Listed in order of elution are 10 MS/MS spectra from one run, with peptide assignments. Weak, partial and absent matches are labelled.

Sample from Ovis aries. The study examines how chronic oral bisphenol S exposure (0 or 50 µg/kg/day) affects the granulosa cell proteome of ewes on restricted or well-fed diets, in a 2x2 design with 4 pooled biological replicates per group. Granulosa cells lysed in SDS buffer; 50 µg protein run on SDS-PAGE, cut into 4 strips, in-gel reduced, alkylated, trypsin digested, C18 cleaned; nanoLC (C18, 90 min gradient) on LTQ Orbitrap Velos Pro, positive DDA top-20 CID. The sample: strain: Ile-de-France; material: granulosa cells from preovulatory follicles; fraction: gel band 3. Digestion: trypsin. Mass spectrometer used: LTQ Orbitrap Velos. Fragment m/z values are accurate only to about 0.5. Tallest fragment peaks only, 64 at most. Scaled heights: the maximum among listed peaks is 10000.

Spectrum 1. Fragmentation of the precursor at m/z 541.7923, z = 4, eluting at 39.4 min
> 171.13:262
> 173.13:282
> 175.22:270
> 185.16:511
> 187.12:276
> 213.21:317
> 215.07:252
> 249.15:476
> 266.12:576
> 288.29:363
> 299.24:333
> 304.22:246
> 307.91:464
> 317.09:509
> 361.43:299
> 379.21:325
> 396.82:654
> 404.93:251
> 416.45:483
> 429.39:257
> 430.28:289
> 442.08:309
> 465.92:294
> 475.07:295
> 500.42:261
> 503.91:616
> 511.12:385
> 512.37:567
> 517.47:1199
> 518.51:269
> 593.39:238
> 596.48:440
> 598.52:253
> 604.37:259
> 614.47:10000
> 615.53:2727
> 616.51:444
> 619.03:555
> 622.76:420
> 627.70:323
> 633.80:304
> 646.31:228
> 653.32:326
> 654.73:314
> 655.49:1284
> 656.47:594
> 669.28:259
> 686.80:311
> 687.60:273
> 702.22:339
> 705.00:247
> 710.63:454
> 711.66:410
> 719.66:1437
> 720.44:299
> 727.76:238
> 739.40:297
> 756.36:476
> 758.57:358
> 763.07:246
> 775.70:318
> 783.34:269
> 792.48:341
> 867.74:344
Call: HQLYIHETVN[+0.9840]SNIPTKLR
Estimated confidence: low, 60%
Competing matches: HQLYIHETVNSN[+0.9840]IPTKLR (very low, 20%); anything else (very low, 20%)
Positional isomers that this scan does not fully resolve.
Peak assignments (first sequence):
> 171.13:262 = unknown
> 173.13:282 = unknown
> 175.22:270 = y1
> 185.16:511 = unknown
> 187.12:276 = unknown
> 213.21:317 = unknown
> 215.07:252 = unknown
> 249.15:476 = b2-NH3
> 266.12:576 = b2
> 288.29:363 = y2
> 299.24:333 = unknown
> 304.22:246 = unknown
> 307.91:464 = unknown
> 317.09:509 = unknown
> 361.43:299 = unknown
> 379.21:325 = b3
> 396.82:654 = unknown
> 404.93:251 = unknown
> 416.45:483 = y3
> 429.39:257 = unknown
> 430.28:289 = unknown
> 442.08:309 = unknown
> 465.92:294 = unknown
> 475.07:295 = unknown
> 500.42:261 = y4-NH3
> 503.91:616 = unknown
> 511.12:385 = unknown
> 512.37:567 = unknown
> 517.47:1199 = y4
> 518.51:269 = y4 13C
> 593.39:238 = unknown
> 596.48:440 = y5-H2O
> 598.52:253 = unknown
> 604.37:259 = unknown
> 614.47:10000 = y5
> 615.53:2727 = y5 13C
> 616.51:444 = unknown
> 619.03:555 = unknown
> 622.76:420 = unknown
> 627.70:323 = unknown
> 633.80:304 = unknown
> 646.31:228 = unknown
> 653.32:326 = unknown
> 654.73:314 = unknown
> 655.49:1284 = b5
> 656.47:594 = b5 13C
> 669.28:259 = unknown
> 686.80:311 = unknown
> 687.60:273 = unknown
> 702.22:339 = unknown
> 705.00:247 = unknown
> 710.63:454 = unknown
> 711.66:410 = unknown
> 719.66:1437 = b12^2+
> 720.44:299 = unknown
> 727.76:238 = unknown
> 739.40:297 = unknown
> 756.36:476 = unknown
> 758.57:358 = unknown
> 763.07:246 = unknown
> 775.70:318 = unknown
> 783.34:269 = unknown
> 792.48:341 = b6
> 867.74:344 = unknown

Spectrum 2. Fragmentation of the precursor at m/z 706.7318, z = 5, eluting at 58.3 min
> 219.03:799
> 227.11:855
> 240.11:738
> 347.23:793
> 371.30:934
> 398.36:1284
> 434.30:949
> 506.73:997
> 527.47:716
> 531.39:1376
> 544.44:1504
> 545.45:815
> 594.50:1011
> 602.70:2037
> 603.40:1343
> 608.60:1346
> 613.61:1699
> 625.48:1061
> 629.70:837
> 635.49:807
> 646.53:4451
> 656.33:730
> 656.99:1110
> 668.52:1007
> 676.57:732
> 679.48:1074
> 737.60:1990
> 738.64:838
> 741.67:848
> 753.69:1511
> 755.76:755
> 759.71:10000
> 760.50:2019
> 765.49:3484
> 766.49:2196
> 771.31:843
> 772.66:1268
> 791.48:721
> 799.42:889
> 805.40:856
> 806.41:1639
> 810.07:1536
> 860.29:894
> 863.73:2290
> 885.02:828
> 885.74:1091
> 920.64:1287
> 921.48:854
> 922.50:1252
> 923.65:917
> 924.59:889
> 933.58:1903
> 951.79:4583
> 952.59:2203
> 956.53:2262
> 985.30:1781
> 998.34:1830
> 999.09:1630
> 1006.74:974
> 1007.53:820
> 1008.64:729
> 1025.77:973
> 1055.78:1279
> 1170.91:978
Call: AFQFVETHGEVC[+57.0215]PANWTPESPTIKPHPTASR and a potassium ion in place of a proton (+37.956 Da), position not fixed by the fragments
Estimated confidence: fairly high, 90%
Peak assignments:
> 219.03:799 = b2
> 227.11:855 = unknown
> 240.11:738 = unknown
> 347.23:793 = b3
> 371.30:934 = unknown
> 398.36:1284 = unknown
> 434.30:949 = y4
> 506.73:997 = unknown
> 527.47:716 = unknown
> 531.39:1376 = y5
> 544.44:1504 = unknown
> 545.45:815 = unknown
> 594.50:1011 = unknown
> 602.70:2037 = unknown
> 603.40:1343 = unknown
> 608.60:1346 = unknown
> 613.61:1699 = unknown
> 625.48:1061 = unknown
> 629.70:837 = unknown
> 635.49:807 = unknown
> 646.53:4451 = y12^2+
> 656.33:730 = unknown
> 656.99:1110 = unknown
> 668.52:1007 = y6
> 676.57:732 = unknown
> 679.48:1074 = unknown
> 737.60:1990 = unknown
> 738.64:838 = unknown
> 741.67:848 = unknown
> 753.69:1511 = unknown
> 755.76:755 = unknown
> 759.71:10000 = y14^2+
> 760.50:2019 = unknown
> 765.49:3484 = y7
> 766.49:2196 = y7 13C
> 771.31:843 = unknown
> 772.66:1268 = unknown
> 791.48:721 = unknown
> 799.42:889 = unknown
> 805.40:856 = unknown
> 806.41:1639 = b14^2+
> 810.07:1536 = y15^2+
> 860.29:894 = unknown
> 863.73:2290 = b15^2+
> 885.02:828 = unknown
> 885.74:1091 = unknown
> 920.64:1287 = unknown
> 921.48:854 = unknown
> 922.50:1252 = unknown
> 923.65:917 = unknown
> 924.59:889 = unknown
> 933.58:1903 = unknown
> 951.79:4583 = unknown
> 952.59:2203 = unknown
> 956.53:2262 = b16^2+
> 985.30:1781 = unknown
> 998.34:1830 = unknown
> 999.09:1630 = unknown
> 1006.74:974 = y9
> 1007.53:820 = unknown
> 1008.64:729 = unknown
> 1025.77:973 = unknown
> 1055.78:1279 = b18^2+
> 1170.91:978 = unknown

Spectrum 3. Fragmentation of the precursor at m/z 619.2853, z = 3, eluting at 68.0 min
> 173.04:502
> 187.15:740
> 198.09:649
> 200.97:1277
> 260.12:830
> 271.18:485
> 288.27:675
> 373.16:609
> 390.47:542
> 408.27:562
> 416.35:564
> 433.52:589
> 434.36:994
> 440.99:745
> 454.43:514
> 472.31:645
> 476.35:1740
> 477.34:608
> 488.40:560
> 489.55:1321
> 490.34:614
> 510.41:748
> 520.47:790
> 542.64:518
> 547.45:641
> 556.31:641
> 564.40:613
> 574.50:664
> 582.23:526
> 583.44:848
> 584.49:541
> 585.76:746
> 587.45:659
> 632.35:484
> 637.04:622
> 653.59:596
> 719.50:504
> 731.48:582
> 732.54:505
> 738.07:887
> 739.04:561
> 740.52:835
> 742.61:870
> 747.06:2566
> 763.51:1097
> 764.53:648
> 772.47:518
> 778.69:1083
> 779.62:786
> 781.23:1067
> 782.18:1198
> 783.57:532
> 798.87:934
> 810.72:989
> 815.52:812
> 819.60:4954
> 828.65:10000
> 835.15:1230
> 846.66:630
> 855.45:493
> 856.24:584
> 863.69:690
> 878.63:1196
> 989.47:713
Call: SIYGEKFDDENFILK with a calcium ion in place of two protons (+37.947 Da) (unlocalised)
Estimated confidence: fairly high, 90%
Peak assignments:
> 173.04:502 = unknown
> 187.15:740 = unknown
> 198.09:649 = unknown
> 200.97:1277 = b2
> 260.12:830 = y2
> 271.18:485 = unknown
> 288.27:675 = unknown
> 373.16:609 = unknown
> 390.47:542 = unknown
> 408.27:562 = unknown
> 416.35:564 = unknown
> 433.52:589 = unknown
> 434.36:994 = unknown
> 440.99:745 = unknown
> 454.43:514 = unknown
> 472.31:645 = unknown
> 476.35:1740 = unknown
> 477.34:608 = unknown
> 488.40:560 = unknown
> 489.55:1321 = unknown
> 490.34:614 = unknown
> 510.41:748 = unknown
> 520.47:790 = y4
> 542.64:518 = unknown
> 547.45:641 = b9^2+
> 556.31:641 = unknown
> 564.40:613 = unknown
> 574.50:664 = unknown
> 582.23:526 = unknown
> 583.44:848 = unknown
> 584.49:541 = unknown
> 585.76:746 = unknown
> 587.45:659 = unknown
> 632.35:484 = unknown
> 637.04:622 = unknown
> 653.59:596 = unknown
> 719.50:504 = unknown
> 731.48:582 = unknown
> 732.54:505 = unknown
> 738.07:887 = y12-H2O^2+
> 739.04:561 = unknown
> 740.52:835 = unknown
> 742.61:870 = b12^2+
> 747.06:2566 = y12^2+
> 763.51:1097 = y6
> 764.53:648 = y6 13C
> 772.47:518 = unknown
> 778.69:1083 = unknown
> 779.62:786 = unknown
> 781.23:1067 = unknown
> 782.18:1198 = unknown
> 783.57:532 = unknown
> 798.87:934 = b13^2+
> 810.72:989 = unknown
> 815.52:812 = unknown
> 819.60:4954 = y13-H2O^2+
> 828.65:10000 = y13^2+
> 835.15:1230 = unknown
> 846.66:630 = unknown
> 855.45:493 = b14^2+
> 856.24:584 = unknown
> 863.69:690 = unknown
> 878.63:1196 = y7
> 989.47:713 = unknown

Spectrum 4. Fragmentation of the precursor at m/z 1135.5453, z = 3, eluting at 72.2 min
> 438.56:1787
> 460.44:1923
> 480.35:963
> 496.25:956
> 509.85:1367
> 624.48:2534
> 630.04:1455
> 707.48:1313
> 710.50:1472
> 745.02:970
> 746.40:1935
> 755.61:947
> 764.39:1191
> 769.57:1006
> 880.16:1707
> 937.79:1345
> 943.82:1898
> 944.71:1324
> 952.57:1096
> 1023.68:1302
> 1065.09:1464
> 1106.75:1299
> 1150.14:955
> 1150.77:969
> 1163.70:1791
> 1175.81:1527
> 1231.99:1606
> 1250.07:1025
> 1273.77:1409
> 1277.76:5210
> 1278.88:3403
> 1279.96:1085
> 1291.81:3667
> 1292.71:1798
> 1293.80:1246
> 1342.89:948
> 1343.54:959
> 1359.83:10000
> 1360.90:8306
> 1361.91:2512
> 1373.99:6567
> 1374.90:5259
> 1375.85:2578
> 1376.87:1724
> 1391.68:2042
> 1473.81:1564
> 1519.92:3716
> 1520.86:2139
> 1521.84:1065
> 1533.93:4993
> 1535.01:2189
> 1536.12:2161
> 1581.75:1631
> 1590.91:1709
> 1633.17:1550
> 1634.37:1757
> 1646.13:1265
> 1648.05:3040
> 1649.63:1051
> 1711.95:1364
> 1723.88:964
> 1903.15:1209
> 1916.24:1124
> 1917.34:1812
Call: KPPDADGC[+57.0215]LHADPDLGVLC[+71.0371]PTGC[+57.0215]QLQDTLVK
Estimated confidence: low, 40%
Competing matches: anything else (low, 60%)
Peak assignments:
> 438.56:1787 = unknown
> 460.44:1923 = y4
> 480.35:963 = unknown
> 496.25:956 = unknown
> 509.85:1367 = unknown
> 624.48:2534 = b6
> 630.04:1455 = unknown
> 707.48:1313 = unknown
> 710.50:1472 = unknown
> 745.02:970 = unknown
> 746.40:1935 = unknown
> 755.61:947 = unknown
> 764.39:1191 = unknown
> 769.57:1006 = unknown
> 880.16:1707 = b17^2+
> 937.79:1345 = unknown
> 943.82:1898 = unknown
> 944.71:1324 = y8
> 952.57:1096 = unknown
> 1023.68:1302 = b19^2+
> 1065.09:1464 = unknown
> 1106.75:1299 = unknown
> 1150.14:955 = unknown
> 1150.77:969 = unknown
> 1163.70:1791 = unknown
> 1175.81:1527 = unknown
> 1231.99:1606 = unknown
> 1250.07:1025 = unknown
> 1273.77:1409 = y23-H2O^2+
> 1277.76:5210 = b12
> 1278.88:3403 = b12 13C
> 1279.96:1085 = unknown
> 1291.81:3667 = unknown
> 1292.71:1798 = unknown
> 1293.80:1246 = unknown
> 1342.89:948 = b25-H2O^2+ or y12-NH3
> 1343.54:959 = unknown
> 1359.83:10000 = y12
> 1360.90:8306 = y12 13C
> 1361.91:2512 = unknown
> 1373.99:6567 = unknown
> 1374.90:5259 = unknown
> 1375.85:2578 = unknown
> 1376.87:1724 = unknown
> 1391.68:2042 = unknown
> 1473.81:1564 = unknown
> 1519.92:3716 = unknown
> 1520.86:2139 = unknown
> 1521.84:1065 = unknown
> 1533.93:4993 = y13
> 1535.01:2189 = y13 13C
> 1536.12:2161 = unknown
> 1581.75:1631 = unknown
> 1590.91:1709 = unknown
> 1633.17:1550 = unknown
> 1634.37:1757 = unknown
> 1646.13:1265 = unknown
> 1648.05:3040 = unknown
> 1649.63:1051 = unknown
> 1711.95:1364 = unknown
> 1723.88:964 = unknown
> 1903.15:1209 = unknown
> 1916.24:1124 = y17
> 1917.34:1812 = unknown

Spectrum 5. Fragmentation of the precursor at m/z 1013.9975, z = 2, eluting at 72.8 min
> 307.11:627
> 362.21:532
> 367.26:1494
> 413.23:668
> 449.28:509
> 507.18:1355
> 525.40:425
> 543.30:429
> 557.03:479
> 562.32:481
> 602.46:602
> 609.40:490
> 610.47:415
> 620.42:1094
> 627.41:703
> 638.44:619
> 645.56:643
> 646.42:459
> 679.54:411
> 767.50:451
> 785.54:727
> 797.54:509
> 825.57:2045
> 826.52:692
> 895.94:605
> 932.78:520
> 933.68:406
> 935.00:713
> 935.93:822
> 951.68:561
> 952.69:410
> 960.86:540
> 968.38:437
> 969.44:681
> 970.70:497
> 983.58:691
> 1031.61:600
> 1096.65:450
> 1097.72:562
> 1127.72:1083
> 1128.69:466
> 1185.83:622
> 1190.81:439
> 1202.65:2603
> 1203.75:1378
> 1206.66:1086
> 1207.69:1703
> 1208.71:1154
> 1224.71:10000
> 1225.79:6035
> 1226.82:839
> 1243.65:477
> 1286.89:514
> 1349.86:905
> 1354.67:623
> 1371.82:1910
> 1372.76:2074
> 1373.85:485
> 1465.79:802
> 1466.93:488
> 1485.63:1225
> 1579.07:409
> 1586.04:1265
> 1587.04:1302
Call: SAPSVTLFPPSTEELSTNK, carrying a sodium ion in place of a proton (+21.982 Da) at an undetermined site
Estimated confidence: fairly high, 90%
Source protein: Uncharacterized protein (A0AC11CP05)
Peak assignments:
> 307.11:627 = unknown
> 362.21:532 = y3
> 367.26:1494 = unknown
> 413.23:668 = unknown
> 449.28:509 = y4
> 507.18:1355 = y9-H2O^2+
> 525.40:425 = b6-H2O
> 543.30:429 = b6
> 557.03:479 = unknown
> 562.32:481 = y5
> 602.46:602 = unknown
> 609.40:490 = unknown
> 610.47:415 = unknown
> 620.42:1094 = unknown
> 627.41:703 = unknown
> 638.44:619 = b7-H2O
> 645.56:643 = unknown
> 646.42:459 = unknown
> 679.54:411 = unknown
> 767.50:451 = unknown
> 785.54:727 = b8-H2O
> 797.54:509 = unknown
> 825.57:2045 = y7-NH3
> 826.52:692 = y7-NH3 13C
> 895.94:605 = unknown
> 932.78:520 = unknown
> 933.68:406 = unknown
> 935.00:713 = unknown
> 935.93:822 = unknown
> 951.68:561 = unknown
> 952.69:410 = unknown
> 960.86:540 = unknown
> 968.38:437 = unknown
> 969.44:681 = unknown
> 970.70:497 = y18^2+
> 983.58:691 = unknown
> 1031.61:600 = unknown
> 1096.65:450 = unknown
> 1097.72:562 = unknown
> 1127.72:1083 = y10
> 1128.69:466 = y10 13C
> 1185.83:622 = b12
> 1190.81:439 = unknown
> 1202.65:2603 = unknown
> 1203.75:1378 = unknown
> 1206.66:1086 = y11-H2O
> 1207.69:1703 = y11-NH3
> 1208.71:1154 = y11-NH3 13C
> 1224.71:10000 = y11
> 1225.79:6035 = y11 13C
> 1226.82:839 = unknown
> 1243.65:477 = unknown
> 1286.89:514 = unknown
> 1349.86:905 = unknown
> 1354.67:623 = y12-NH3
> 1371.82:1910 = y12
> 1372.76:2074 = unknown
> 1373.85:485 = unknown
> 1465.79:802 = b14
> 1466.93:488 = unknown
> 1485.63:1225 = unknown
> 1579.07:409 = unknown
> 1586.04:1265 = y14
> 1587.04:1302 = y14 13C

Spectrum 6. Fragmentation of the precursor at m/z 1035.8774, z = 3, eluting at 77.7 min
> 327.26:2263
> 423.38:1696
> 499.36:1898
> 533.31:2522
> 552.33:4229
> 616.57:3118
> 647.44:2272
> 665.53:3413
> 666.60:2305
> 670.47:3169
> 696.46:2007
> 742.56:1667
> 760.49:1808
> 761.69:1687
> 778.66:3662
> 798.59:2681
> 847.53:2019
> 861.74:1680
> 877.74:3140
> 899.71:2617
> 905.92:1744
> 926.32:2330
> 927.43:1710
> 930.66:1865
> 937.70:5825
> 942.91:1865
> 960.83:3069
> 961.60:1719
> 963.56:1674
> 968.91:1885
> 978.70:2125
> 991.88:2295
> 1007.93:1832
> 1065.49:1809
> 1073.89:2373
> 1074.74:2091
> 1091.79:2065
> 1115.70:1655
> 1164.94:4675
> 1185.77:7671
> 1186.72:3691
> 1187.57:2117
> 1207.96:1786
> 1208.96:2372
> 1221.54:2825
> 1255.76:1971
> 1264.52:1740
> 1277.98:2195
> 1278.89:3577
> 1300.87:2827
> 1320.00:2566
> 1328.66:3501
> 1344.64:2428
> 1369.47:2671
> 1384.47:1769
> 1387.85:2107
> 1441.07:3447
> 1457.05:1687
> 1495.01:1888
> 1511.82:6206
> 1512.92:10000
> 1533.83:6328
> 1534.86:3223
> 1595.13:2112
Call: unassigned

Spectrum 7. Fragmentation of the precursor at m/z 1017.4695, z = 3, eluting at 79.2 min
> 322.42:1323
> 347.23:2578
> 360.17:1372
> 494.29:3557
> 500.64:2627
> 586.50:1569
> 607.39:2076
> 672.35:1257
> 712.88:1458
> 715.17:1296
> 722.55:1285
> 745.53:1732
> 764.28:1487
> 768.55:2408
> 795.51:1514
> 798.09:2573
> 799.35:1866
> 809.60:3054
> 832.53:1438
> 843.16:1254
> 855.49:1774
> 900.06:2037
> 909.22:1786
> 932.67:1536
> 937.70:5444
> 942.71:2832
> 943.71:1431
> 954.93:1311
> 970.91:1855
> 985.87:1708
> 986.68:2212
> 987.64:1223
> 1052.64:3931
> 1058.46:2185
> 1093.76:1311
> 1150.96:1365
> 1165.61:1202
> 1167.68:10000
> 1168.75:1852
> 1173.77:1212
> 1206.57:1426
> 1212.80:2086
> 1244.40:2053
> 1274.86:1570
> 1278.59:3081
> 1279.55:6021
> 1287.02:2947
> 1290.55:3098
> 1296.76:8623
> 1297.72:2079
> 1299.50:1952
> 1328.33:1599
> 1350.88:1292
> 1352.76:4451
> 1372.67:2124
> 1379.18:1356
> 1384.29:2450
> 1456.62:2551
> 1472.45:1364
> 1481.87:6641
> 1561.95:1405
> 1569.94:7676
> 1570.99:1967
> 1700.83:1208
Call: unassigned

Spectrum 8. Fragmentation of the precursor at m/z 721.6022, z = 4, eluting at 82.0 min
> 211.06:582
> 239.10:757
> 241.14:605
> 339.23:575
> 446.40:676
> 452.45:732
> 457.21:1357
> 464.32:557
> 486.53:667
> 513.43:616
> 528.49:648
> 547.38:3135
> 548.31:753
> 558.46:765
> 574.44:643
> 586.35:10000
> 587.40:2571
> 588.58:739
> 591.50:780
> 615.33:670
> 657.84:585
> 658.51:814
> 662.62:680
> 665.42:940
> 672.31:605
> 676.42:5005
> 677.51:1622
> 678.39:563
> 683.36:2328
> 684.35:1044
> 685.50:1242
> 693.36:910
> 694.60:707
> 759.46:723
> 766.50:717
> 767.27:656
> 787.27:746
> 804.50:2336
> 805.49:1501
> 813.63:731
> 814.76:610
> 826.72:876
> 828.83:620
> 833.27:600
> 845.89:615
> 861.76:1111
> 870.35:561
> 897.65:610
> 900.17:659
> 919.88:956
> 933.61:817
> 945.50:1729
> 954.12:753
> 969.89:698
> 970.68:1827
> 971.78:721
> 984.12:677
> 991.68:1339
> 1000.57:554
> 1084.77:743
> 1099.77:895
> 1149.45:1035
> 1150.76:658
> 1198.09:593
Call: VREQLGPVTQEFWDNLEKETASLR with a calcium ion in place of two protons (+37.947 Da); the site is not settled
Estimated confidence: low, 40%
Competing matches: anything else (low, 60%)
Peak assignments:
> 211.06:582 = unknown
> 239.10:757 = b2-NH3
> 241.14:605 = unknown
> 339.23:575 = unknown
> 446.40:676 = y4
> 452.45:732 = unknown
> 457.21:1357 = unknown
> 464.32:557 = unknown
> 486.53:667 = unknown
> 513.43:616 = b4
> 528.49:648 = unknown
> 547.38:3135 = y5
> 548.31:753 = y5 13C
> 558.46:765 = unknown
> 574.44:643 = unknown
> 586.35:10000 = unknown
> 587.40:2571 = unknown
> 588.58:739 = unknown
> 591.50:780 = unknown
> 615.33:670 = unknown
> 657.84:585 = unknown
> 658.51:814 = y6-H2O
> 662.62:680 = unknown
> 665.42:940 = b6-H2O
> 672.31:605 = unknown
> 676.42:5005 = y6
> 677.51:1622 = y6 13C
> 678.39:563 = unknown
> 683.36:2328 = b6
> 684.35:1044 = b6 13C
> 685.50:1242 = unknown
> 693.36:910 = b12^2+
> 694.60:707 = unknown
> 759.46:723 = unknown
> 766.50:717 = unknown
> 767.27:656 = unknown
> 787.27:746 = unknown
> 804.50:2336 = y7
> 805.49:1501 = y7 13C
> 813.63:731 = unknown
> 814.76:610 = unknown
> 826.72:876 = unknown
> 828.83:620 = unknown
> 833.27:600 = unknown
> 845.89:615 = unknown
> 861.76:1111 = unknown
> 870.35:561 = unknown
> 897.65:610 = unknown
> 900.17:659 = unknown
> 919.88:956 = unknown
> 933.61:817 = unknown
> 945.50:1729 = unknown
> 954.12:753 = unknown
> 969.89:698 = unknown
> 970.68:1827 = unknown
> 971.78:721 = unknown
> 984.12:677 = unknown
> 991.68:1339 = unknown
> 1000.57:554 = unknown
> 1084.77:743 = y9
> 1099.77:895 = unknown
> 1149.45:1035 = unknown
> 1150.76:658 = unknown
> 1198.09:593 = unknown

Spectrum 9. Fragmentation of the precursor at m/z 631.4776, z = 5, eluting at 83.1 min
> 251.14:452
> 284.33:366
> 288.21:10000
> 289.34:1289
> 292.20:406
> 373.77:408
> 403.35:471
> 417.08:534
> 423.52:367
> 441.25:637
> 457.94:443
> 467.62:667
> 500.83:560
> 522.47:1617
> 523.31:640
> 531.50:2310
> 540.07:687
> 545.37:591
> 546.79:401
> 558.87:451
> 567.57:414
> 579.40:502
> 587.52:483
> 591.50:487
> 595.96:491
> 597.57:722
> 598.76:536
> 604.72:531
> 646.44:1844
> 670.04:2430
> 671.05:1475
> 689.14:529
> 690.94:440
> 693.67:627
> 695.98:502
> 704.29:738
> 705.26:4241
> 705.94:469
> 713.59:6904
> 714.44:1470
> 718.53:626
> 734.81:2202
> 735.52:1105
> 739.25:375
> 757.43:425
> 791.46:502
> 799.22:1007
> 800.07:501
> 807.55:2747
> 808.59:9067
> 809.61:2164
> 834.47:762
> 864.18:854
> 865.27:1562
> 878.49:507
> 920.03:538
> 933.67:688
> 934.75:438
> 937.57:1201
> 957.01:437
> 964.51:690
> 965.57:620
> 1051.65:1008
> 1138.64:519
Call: FGSYC[+57.0215]PTTC[+57.0215]GIADFLSNYQTSVDKDLR and a calcium ion in place of two protons (+37.947 Da), position not fixed by the fragments
Estimated confidence: low, 40%
Competing matches: anything else (low, 60%)
Peak assignments:
> 251.14:452 = unknown
> 284.33:366 = unknown
> 288.21:10000 = y2
> 289.34:1289 = unknown
> 292.20:406 = b3
> 373.77:408 = unknown
> 403.35:471 = y3
> 417.08:534 = unknown
> 423.52:367 = unknown
> 441.25:637 = unknown
> 457.94:443 = unknown
> 467.62:667 = unknown
> 500.83:560 = unknown
> 522.47:1617 = unknown
> 523.31:640 = unknown
> 531.50:2310 = y4
> 540.07:687 = unknown
> 545.37:591 = unknown
> 546.79:401 = unknown
> 558.87:451 = unknown
> 567.57:414 = unknown
> 579.40:502 = unknown
> 587.52:483 = unknown
> 591.50:487 = unknown
> 595.96:491 = unknown
> 597.57:722 = unknown
> 598.76:536 = unknown
> 604.72:531 = unknown
> 646.44:1844 = y5
> 670.04:2430 = y11^2+
> 671.05:1475 = unknown
> 689.14:529 = unknown
> 690.94:440 = unknown
> 693.67:627 = unknown
> 695.98:502 = unknown
> 704.29:738 = unknown
> 705.26:4241 = unknown
> 705.94:469 = unknown
> 713.59:6904 = y12^2+
> 714.44:1470 = unknown
> 718.53:626 = unknown
> 734.81:2202 = b13^2+
> 735.52:1105 = unknown
> 739.25:375 = unknown
> 757.43:425 = unknown
> 791.46:502 = unknown
> 799.22:1007 = unknown
> 800.07:501 = unknown
> 807.55:2747 = unknown
> 808.59:9067 = b14^2+
> 809.61:2164 = unknown
> 834.47:762 = unknown
> 864.18:854 = unknown
> 865.27:1562 = b15^2+
> 878.49:507 = unknown
> 920.03:538 = y15^2+
> 933.67:688 = y8
> 934.75:438 = y8 13C
> 937.57:1201 = unknown
> 957.01:437 = unknown
> 964.51:690 = unknown
> 965.57:620 = unknown
> 1051.65:1008 = unknown
> 1138.64:519 = unknown

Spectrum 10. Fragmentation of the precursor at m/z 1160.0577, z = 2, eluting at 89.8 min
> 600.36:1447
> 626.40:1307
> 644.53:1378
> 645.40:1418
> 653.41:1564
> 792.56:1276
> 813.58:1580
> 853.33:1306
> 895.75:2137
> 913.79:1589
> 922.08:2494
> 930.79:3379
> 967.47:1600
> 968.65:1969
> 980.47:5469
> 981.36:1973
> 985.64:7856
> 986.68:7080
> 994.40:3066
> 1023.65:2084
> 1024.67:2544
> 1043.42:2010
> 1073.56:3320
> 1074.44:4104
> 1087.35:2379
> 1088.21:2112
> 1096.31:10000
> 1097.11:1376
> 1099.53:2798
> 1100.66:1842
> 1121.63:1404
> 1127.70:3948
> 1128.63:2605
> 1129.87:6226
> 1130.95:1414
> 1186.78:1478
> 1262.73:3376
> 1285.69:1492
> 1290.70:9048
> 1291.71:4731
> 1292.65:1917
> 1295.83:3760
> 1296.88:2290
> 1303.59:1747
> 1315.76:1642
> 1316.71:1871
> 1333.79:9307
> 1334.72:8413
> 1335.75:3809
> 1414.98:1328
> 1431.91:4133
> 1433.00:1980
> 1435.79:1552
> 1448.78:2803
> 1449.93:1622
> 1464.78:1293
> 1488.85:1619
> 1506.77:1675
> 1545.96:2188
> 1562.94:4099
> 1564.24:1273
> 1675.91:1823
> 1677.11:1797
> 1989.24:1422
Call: unassigned